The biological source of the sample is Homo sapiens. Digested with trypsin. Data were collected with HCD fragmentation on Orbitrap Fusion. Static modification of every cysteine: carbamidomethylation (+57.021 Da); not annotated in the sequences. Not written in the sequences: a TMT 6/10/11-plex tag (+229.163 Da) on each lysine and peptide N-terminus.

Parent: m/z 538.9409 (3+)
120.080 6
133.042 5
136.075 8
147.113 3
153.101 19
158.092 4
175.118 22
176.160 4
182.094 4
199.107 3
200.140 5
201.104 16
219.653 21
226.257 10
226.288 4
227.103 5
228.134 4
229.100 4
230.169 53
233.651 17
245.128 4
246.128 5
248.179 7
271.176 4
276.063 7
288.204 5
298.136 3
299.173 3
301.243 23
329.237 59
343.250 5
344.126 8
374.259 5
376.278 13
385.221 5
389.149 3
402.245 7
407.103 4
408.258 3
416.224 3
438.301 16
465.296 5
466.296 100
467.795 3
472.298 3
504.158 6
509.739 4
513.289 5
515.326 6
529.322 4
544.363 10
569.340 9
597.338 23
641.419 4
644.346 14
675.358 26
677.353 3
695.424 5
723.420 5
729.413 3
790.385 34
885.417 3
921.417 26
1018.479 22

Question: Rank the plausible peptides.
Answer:
#1 VHMPMDCINIR: 0.99

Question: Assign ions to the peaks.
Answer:
* 133.042 = C(cam) immonium
* 158.092 = y1-NH3
* 175.118 = y1
* 200.140 = int. IN-CO
* 201.104 = int. MP-CO
* 228.134 = int. IN
* 229.100 = int. MP
* 230.169 = intact tag
* 233.651 = b2^2
* 271.176 = y2-NH3
* 276.063 = int. DC
* 288.204 = y2
* 299.173 = b3^2
* 301.243 = a1
* 329.237 = b1
* 344.126 = int. PMD
* 385.221 = y3-NH3
* 389.149 = int. DCI
* 402.245 = y3
* 407.103 = int. MDC
* 438.301 = a2
* 466.296 = b2
* 504.158 = int. PMDC
* 509.739 = y8^2
* 515.326 = y4
* 569.340 = a3
* 597.338 = b3
* 675.358 = y5
* 790.385 = y6
* 921.417 = y7
* 1018.479 = y8

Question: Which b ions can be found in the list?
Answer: b1, b2 and b3.